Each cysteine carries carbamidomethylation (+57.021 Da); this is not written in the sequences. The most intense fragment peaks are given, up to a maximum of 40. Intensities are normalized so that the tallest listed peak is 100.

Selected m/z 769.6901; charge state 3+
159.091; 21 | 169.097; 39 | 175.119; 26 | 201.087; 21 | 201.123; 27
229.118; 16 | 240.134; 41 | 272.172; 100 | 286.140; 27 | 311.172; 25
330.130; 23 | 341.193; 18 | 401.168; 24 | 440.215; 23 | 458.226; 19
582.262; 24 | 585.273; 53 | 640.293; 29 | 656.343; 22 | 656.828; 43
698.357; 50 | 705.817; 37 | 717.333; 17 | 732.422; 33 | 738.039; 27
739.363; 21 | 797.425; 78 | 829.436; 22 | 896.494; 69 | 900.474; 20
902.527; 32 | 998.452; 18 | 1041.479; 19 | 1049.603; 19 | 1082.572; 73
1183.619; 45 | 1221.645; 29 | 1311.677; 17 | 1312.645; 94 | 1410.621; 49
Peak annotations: y1 (175.119); y2 (272.172); y8 (998.452); y11 (1410.621); y11^2+ (705.817); y3-H3PO4 (341.193); y7-H3PO4 (829.436); y8-H3PO4 (900.474); y11-H3PO4 (1312.645); y11-H3PO4^2+ (656.828); PAA internal (240.134); PAAA internal (311.172); AEE internal (330.130); AAEE internal (401.168); PAAAE internal (440.215); W immonium (159.091)
Sequence: ASPAAAEEAVPEWASCLKS[Phospho]PR (confidence 90%)
Molecular formula: C96H152N27O35PS
Matched intensity: 42%
Bonds covered: 4 of 20
Protein's organism: Mus musculus
Likely co-fragmented peptide: DLGATWVVLGHSER, 2+, precursor 770.40. Ions: b2 (229.118); b3 (286.140); b5 (458.226); y5 (585.273); y6 (698.357); y7 (797.425); y8 (896.494); y9 (1082.572); y10 (1183.619); y12 (1311.677)

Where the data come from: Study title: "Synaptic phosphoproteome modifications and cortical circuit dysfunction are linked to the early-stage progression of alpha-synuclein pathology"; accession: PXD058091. The origin of the sample is Mus musculus. Recorded for this sample: strain: C57; material: sensorimotor cortex homogenate; treatment: alpha-synuclein preformed fibrils; time: 3 months post-injection; extract: phosphopeptide enrichment (PolyMAC). The proteins were cleaved with trypsin. The spectra come from Orbitrap Fusion Lumos, and fragmentation was by HCD.